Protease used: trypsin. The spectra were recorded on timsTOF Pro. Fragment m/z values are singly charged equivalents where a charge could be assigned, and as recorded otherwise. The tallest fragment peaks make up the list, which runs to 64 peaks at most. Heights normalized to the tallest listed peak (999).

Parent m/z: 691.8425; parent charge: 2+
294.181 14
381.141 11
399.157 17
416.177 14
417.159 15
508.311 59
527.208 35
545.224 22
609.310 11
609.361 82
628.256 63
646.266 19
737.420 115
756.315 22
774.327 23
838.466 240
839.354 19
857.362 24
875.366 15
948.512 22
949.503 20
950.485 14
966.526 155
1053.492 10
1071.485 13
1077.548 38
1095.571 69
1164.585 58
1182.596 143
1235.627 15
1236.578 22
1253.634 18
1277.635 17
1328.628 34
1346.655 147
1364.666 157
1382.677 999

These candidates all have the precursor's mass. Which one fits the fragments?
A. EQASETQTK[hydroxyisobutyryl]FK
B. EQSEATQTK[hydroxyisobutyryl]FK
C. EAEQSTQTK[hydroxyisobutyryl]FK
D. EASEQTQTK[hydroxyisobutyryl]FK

Best fit: D
Tally of matched b and y ions: 12 for A, 11 for B, 12 for C and 15 for D.

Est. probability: 0.90
Ion assignments: 294.181 y2+ +FK; 508.311 y3+ +K[hydroxyisobutyryl]; 609.361 y4+ +T; 737.420 y5+ +Q; 838.466 y6+ +T; 966.526 y7+ +Q; 1095.571 y8+ +E; 1182.596 y9+ +S; 1253.634 y10+ +A; 417.159 b4+; 545.224 b5+ +Q; 646.266 b6+ +T; 774.327 b7+ +Q; 875.366 b8+ +T; 1236.578 b10+ +K[hydroxyisobutyryl]F; 948.512 y7-H2O+; 949.503 y7-NH3+; 1077.548 y8-H2O+; 1164.585 y9-H2O+; 1235.627 y10-H2O+; 399.157 b4-H2O+; 527.208 b5-H2O+; 628.256 b6-H2O+; 756.315 b7-H2O+; 857.362 b8-H2O+; 1071.485 b9-H2O+; 1382.677 p+; 416.177 int(ASEQ)